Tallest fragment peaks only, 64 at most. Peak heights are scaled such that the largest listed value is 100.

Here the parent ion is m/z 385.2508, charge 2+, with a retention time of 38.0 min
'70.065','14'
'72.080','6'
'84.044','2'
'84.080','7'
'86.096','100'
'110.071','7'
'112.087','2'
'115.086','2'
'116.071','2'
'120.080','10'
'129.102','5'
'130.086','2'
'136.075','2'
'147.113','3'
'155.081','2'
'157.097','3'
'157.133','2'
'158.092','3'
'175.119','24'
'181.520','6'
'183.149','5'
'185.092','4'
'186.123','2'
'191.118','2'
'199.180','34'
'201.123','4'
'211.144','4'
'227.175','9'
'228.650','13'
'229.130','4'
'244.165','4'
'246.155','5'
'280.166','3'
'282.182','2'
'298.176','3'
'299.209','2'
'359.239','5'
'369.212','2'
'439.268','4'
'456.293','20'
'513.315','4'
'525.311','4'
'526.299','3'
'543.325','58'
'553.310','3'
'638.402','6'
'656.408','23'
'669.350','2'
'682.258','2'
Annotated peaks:
y1 175.119
y2 246.155
y3 359.239
y4 456.293
y4^2+ 228.650
y5 543.325
y6 656.408
b2 227.175
y1-17 158.092
y2-17 229.130
y4-17 439.268
y5-18 525.311
y5-17 526.299
y6-18 638.402
a2 199.180
internal-SP-28 157.097
internal-PL-28 183.149
internal-SP 185.092
internal-LS 201.123
internal-PL 211.144
internal-LSP-18 280.166
internal-PLA 282.182
internal-LSP 298.176
internal-SPLA 369.212
imm(P) 70.065
imm(L/I) 86.096
imm(R-17) 112.087
Proposed sequence: ILSPLAR [leaning]; alternatively LLSPLAR [doubtful]

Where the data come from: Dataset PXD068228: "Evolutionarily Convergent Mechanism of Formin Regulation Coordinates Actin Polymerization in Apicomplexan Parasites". Species: Toxoplasma gondii ME49. Experimental condition: strain: ME49; extract: in-gel tryptic digest. Protein cleavage by trypsin. Instrument for these spectra: Orbitrap Eclipse.